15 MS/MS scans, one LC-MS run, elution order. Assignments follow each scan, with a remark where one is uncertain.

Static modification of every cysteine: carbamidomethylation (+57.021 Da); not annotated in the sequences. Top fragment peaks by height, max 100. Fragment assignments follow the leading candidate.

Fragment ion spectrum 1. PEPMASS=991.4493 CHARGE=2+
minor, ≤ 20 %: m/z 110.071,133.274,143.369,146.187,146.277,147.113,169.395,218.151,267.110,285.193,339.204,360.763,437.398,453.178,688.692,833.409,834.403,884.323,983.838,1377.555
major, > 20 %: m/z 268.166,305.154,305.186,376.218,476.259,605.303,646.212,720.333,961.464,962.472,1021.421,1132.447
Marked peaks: y1 (147.113), y2 (218.151), y3 (305.186), y4 (376.218), y10 (1021.421), b3 (268.166), b4 (339.204), b5 (476.259), b6 (605.303), b7 (720.333), b8 (833.409), b9 (961.464), y11-NH3 (1132.447), int. HE (267.110), int. PGSCED (646.212), H immonium (110.071)
What it could be: {"APVAHEDIQPGSCEDASAK": "high, 99%"}
Chemical formula: C81H128N24O32S
Source protein: Cystatin fetuin-B-type domain-containing protein (A0AAQ4NSP6)
Location: 21-39

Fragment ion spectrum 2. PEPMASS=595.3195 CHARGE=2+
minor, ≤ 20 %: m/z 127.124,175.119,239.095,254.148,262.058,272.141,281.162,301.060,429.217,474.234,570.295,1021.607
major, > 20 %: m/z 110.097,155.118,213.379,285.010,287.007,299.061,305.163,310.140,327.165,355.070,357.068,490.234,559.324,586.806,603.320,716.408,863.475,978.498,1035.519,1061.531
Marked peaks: y1 (175.119), y4 (490.234), y5 (603.320), y6 (716.408), y7 (863.475), y8 (978.498), y9 (1035.519), b1 (155.118), b3 (327.165), b4 (474.234), b3-NH3 (310.140), b5-NH3 (570.295), a1 (127.124), p-NH3(2+) (586.806)
What it could be: {"(+26)-KGDFLISNNR": "fairly high, 90%"}

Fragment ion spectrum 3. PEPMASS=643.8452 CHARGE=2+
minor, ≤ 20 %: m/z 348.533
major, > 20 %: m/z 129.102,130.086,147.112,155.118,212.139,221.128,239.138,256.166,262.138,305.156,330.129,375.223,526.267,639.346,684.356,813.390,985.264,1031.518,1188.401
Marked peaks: y1 (147.112), y2 (262.138), y3 (375.223), y9 (1031.518), b2 (256.166), b6 (684.356), b7 (813.390), y1-H2O (129.102), y1-NH3 (130.086), b2-NH3 (239.138), int. EEA (330.129)
What it could be: {"(+26)-TKEEAVEVLDK": "medium, 65%", "other": "very low, 35%"}

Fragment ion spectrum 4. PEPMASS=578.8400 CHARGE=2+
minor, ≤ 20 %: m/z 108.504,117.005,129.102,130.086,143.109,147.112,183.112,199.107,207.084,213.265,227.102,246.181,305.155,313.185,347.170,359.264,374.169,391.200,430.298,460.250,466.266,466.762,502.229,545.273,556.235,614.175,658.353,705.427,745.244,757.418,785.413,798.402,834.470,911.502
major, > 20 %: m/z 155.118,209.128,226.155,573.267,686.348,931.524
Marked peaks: y1 (147.112), y2 (246.181), y3 (359.264), y4 (430.298), y6 (705.427), y7 (834.470), y8 (931.524), y8(2+) (466.266), b2 (226.155), b8 (911.502), y1-H2O (129.102), y1-NH3 (130.086), b2-NH3 (209.128), b7-NH3(2+) (391.200), int. PE-CO (199.107), int. PE (227.102), int. QAL (313.185), int. FQA (347.170), int. PEF (374.169), int. PEFQ (502.229), int. PEFQA (573.267), int. PEFQAL (686.348)
What it could be: {"(+26)-AKPEFQALVK": "medium, 80%", "other": "very low, 20%"}

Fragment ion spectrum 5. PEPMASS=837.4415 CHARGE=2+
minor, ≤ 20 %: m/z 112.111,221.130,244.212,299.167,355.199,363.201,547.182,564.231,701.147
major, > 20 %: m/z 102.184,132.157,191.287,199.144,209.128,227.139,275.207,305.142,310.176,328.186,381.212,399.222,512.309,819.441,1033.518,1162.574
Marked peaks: y2 (275.207), y10 (1162.574), b2 (227.139), b3 (328.186), b4 (399.222), b5 (512.309), b2-H2O (209.128), b3-H2O (310.176), b4-H2O (381.212), a1 (112.111), a2 (199.144)
What it could be: {"(+26)-ISTAIEGDCDVVLKK": "low, 40%", "other": "low, 60%"}

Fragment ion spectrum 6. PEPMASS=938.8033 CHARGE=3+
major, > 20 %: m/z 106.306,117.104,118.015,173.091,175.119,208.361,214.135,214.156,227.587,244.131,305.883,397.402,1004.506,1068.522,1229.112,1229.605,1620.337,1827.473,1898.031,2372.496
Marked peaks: y1 (175.119), y18(2+) (1068.522), y21(2+) (1229.112), b2 (173.091), b3 (244.131), y21(2+)+i (1229.605)
What it could be: {"TAALGTYEHYVRPHVGQQLSDSIDR as its M+1 isotope": "low, 60%", "other": "low, 40%"}

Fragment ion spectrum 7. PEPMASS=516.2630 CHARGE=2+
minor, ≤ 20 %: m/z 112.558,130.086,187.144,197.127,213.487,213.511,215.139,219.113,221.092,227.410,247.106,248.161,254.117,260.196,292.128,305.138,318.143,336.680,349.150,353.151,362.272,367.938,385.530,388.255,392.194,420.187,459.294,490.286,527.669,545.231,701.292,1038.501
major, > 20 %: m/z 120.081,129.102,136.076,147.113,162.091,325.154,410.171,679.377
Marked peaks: y1 (147.113), y2 (260.196), y4 (388.255), y5 (459.294), y7 (679.377), b2 (353.151), b3 (410.171), b6 (701.292), y1-H2O (129.102), y1-NH3 (130.086), a1 (162.091), a2 (325.154), int. YG (221.092), int. GYA (292.128), int. GYAG (349.150), Y immonium (136.076)
What it could be: {"(+26)-YYGYAGALK": "fairly high, 85%", "other": "very low, 15%"}

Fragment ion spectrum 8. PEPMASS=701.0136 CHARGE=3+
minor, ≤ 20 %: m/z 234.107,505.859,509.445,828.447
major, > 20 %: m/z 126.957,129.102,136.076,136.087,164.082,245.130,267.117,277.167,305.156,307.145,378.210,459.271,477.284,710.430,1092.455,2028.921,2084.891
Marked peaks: y2 (307.145), b1 (164.082), b2 (277.167), b4 (477.284), y1-H2O (129.102), b4-H2O (459.271), a1 (136.087), Y immonium (136.076)
What it could be: {"(+26)-HLTVPESEKDNYELLCK": "low, 40%", "other": "low, 60%"}

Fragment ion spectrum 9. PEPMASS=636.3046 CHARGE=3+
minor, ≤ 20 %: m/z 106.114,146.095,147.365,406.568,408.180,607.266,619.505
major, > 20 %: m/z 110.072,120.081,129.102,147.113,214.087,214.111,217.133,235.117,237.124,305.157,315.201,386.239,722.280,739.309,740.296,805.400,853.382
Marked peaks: y1 (147.113), y3 (315.201), y4 (386.239), b2 (235.117), b6 (740.296), b7 (853.382), y1-H2O (129.102), b5-H2O (607.266), b6-H2O (722.280), H immonium (110.072), F immonium (120.081)
What it could be: {"HPENFN(deam)LFSSEAFAPAK": "low, 50%", "HPEN(deam)FNLFSSEAFAPAK": "very low, 20%", "other": "very low, 30%"}

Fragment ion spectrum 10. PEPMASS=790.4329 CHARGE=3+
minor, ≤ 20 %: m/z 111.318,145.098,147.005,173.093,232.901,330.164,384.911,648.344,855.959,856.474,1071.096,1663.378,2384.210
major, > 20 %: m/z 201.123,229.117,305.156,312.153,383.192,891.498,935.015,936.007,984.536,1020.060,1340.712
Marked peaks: y12 (1340.712), y16(2+) (891.498), y17(2+) (935.015), y18(2+) (984.536), y19(2+) (1020.060), b2 (229.117), b3 (330.164), b3-H2O (312.153), b4-H2O (383.192), a2 (201.123), int. TA-CO (145.098), int. TA (173.093)
What it could be: {"DLTAVSATLRPQAEELVASLQR as its M+1 isotope": "fairly high, 90%"}
Chemical formula: C101H174N30O35
Source protein: Apolipoprotein A-IV (A0AAQ4P641)
Location: 108-129

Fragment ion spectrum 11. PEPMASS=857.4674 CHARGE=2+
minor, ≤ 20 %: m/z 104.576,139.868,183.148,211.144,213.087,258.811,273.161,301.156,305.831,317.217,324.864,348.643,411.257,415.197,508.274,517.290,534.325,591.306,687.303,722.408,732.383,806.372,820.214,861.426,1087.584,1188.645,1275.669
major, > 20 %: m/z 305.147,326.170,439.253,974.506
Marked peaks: y3 (317.217), y5 (517.290), y7 (732.383), y8 (861.426), y9 (974.506), y10 (1087.584), y11 (1188.645), y12 (1275.669), b2 (211.144), b3 (326.170), b4 (439.253), b5-H2O (508.274), b7-H2O (722.408), a2 (183.148), a4 (411.257)
What it could be: {"(+26)-LADISTILESQAEGIK": "fairly high, 85%", "other": "very low, 15%"}

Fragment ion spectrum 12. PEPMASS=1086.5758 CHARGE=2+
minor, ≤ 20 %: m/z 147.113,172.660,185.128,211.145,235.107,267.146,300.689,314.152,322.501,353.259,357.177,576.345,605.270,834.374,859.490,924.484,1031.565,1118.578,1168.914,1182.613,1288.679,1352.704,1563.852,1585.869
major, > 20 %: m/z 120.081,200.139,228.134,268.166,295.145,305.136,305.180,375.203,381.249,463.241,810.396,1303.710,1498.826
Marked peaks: y1 (147.113), y6 (576.345), y8 (810.396), y12 (1182.613), y14 (1352.704), b2 (228.134), b3 (375.203), y9-CH4SO (859.490), a2 (200.139), int. AL (185.128), int. PL (211.145), int. FS (235.107), int. PLG (268.166), int. FF (295.145), int. PLGI (381.249), F immonium (120.081)
What it could be: {"NIFFSPLGISTALSM(ox)LSTGAK as its M+1 isotope": "fairly high, 90%"}
Chemical formula: C98H159N23O30S

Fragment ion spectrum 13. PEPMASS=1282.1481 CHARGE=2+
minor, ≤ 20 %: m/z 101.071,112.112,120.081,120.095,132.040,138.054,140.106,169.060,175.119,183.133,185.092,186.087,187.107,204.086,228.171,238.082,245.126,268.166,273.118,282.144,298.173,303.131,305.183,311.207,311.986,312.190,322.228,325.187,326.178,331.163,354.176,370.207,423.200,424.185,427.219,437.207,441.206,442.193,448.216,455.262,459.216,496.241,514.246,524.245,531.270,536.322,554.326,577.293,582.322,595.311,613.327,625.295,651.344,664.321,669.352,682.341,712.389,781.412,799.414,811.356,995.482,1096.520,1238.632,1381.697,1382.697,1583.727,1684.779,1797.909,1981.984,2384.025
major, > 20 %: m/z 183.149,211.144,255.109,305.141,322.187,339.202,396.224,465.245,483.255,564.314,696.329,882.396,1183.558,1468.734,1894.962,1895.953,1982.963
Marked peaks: y1 (175.119), y2 (322.187), y3 (437.207), y4 (524.245), y5 (625.295), y6 (696.329), y7 (811.356), y8 (882.396), y9 (995.482), y10 (1096.520), y11 (1183.558), y13 (1381.697), y14 (1468.734), y15 (1583.727), y16 (1684.779), y17 (1797.909), y18 (1894.962), y19 (1981.984), b2 (211.144), b3 (339.202), b4 (396.224), b5 (483.255), b6 (582.322), b7 (669.352), y13-H2O(2+) (682.341), b5-H2O (465.245), b6-H2O (564.314), b7-H2O (651.344), a2 (183.149), a3 (311.207), a5 (455.262), a6 (554.326), int. SP (185.092), int. QG (186.087), int. SV (187.107), int. QGS-H2O (255.109), int. QGS (273.118), int. SPI (298.173), int. PIT (312.190), int. GSVS (331.163), int. PITD (427.219), int. PITDS (514.246), Q immonium (101.071), F immonium (120.081), y18+i (1895.953)
What it could be: {"(+26)-ALQGSVSPITDSVVSTIADATSDFR": "fairly high, 90%"}

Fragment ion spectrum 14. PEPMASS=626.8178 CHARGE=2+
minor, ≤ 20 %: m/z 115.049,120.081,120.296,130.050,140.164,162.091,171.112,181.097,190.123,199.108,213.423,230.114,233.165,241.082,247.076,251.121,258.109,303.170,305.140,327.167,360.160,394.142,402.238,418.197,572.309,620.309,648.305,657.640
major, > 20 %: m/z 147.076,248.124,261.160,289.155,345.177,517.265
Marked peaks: y1 (147.076), y2 (248.124), y3 (345.177), b2 (289.155), b3 (402.238), b4 (517.265), b5 (648.305), y1-NH3 (130.050), y2-H2O (230.114), y3-H2O (327.167), a2 (261.160), a5 (620.309), int. PT-CO (171.112), int. PT-H2O (181.097), int. PT (199.108), int. DM (247.076), int. LDM (360.160), int. DMF (394.142), F immonium (120.081)
What it could be: {"(+26)-VYLDMFLPTQ": "fairly high, 90%"}
Source protein: Apolipoprotein A-II (A0AAQ4Q1C4)
Location: 192-201

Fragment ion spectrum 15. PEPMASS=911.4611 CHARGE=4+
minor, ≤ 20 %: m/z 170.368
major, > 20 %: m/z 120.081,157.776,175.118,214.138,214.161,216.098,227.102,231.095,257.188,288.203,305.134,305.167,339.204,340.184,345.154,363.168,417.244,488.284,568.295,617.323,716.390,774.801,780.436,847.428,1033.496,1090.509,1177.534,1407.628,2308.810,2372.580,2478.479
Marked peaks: y1 (175.118), y2 (288.203), y3 (417.244), y4 (488.284), y5 (617.323), y6 (716.390), y7 (847.428), y9 (1033.496), y10 (1090.509), y11 (1177.534), b2 (216.098), b3 (363.168), b3-H2O (345.154), int. PE (227.102), int. PEI (340.184), int. PEILD (568.295), F immonium (120.081)
What it could be: {"NTFPEILDLVGTSM(ox)FVAVSVLTDSGGEMVEAELR": "fairly high, 85%", "other": "very low, 15%"}
Chemical formula: C159H256N38O55S2

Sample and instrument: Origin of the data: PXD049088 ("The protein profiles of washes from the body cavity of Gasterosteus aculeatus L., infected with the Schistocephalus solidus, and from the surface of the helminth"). Species in the dataset: Gasterosteus aculeatus and Schistocephalus solidus. Body cavity and worm surface washes in PBS with protease inhibitors, lyophilised, concentrated on YM-10 filters, reduced/alkylated (TCEP, chloroacetamide), trypsin digested; C18 nanoLC 90 min gradient, Q Exactive HF-X positive mode DDA. Sample conditions: setting: wild-caught, freshwater lake. The proteins were cleaved with trypsin. Instrument for these spectra: Q Exactive HF-X.